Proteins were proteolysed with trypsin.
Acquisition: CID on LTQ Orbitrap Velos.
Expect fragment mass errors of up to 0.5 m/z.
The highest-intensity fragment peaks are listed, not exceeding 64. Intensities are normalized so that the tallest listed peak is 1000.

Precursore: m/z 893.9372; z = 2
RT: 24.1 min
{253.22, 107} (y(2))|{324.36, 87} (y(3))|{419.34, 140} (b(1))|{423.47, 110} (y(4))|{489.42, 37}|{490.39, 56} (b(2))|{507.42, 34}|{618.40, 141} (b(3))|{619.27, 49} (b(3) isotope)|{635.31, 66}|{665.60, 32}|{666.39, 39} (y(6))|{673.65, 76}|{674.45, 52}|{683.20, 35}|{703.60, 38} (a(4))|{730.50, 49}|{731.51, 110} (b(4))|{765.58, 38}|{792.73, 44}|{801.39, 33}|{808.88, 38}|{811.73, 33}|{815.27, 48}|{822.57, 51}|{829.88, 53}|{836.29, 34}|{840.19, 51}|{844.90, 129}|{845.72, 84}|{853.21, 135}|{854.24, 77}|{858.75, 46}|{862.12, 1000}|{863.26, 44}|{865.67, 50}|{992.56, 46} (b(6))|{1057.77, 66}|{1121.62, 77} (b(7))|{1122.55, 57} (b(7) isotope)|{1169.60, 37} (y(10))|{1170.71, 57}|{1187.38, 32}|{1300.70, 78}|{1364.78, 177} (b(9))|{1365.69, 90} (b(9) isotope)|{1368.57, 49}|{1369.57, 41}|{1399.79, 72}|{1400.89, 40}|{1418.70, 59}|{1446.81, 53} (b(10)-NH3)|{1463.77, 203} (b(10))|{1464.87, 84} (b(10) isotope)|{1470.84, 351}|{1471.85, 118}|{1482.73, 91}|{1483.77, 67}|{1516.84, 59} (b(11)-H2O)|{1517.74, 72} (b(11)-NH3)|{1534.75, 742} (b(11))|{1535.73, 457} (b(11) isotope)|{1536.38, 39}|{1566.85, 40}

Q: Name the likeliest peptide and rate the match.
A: (itraq8)-NAQLNM(ox)EQDVAPH
How sure: very strong, 99%